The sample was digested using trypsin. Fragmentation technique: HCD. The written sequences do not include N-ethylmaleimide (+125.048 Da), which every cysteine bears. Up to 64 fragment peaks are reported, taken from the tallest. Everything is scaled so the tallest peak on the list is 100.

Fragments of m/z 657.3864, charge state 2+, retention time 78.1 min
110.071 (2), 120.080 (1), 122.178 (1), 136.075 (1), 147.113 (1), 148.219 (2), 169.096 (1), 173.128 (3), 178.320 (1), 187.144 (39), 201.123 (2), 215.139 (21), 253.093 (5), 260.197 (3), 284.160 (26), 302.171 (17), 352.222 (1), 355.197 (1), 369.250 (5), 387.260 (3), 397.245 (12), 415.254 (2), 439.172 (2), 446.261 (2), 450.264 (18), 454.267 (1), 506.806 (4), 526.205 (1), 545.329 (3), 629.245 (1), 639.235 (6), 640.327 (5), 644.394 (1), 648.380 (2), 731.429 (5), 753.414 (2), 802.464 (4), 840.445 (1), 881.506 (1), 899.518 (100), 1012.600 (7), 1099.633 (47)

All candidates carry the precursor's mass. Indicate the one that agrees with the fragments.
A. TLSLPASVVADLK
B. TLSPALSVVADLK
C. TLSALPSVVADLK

The answer is TLSLPASVVADLK, option A. Matched b and y ions per candidate: 15 for A, 11 for B and 11 for C.

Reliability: confident, 99%
Fragment ions: 147.11 is y1; 260.20 is y2; 446.26 is y4; 545.33 is y5; 644.39 is y6; 731.43 is y7; 802.46 is y8; 899.52 is y9; 450.26 is y9 2+; 1012.60 is y10; 506.81 is y10 2+; 1099.63 is y11; 215.14 is b2; 302.17 is b3; 415.25 is b4; 881.51 is y9-H2O; 284.16 is b3-H2O; 397.25 is b4-H2O; 187.14 is a2; 387.26 is a4; 648.38 is precursor-H2O 2+; 169.10 is PA internal; 173.13 is LS-CO internal; 201.12 is LS internal; 355.20 is PASV internal; 454.27 is PASVV internal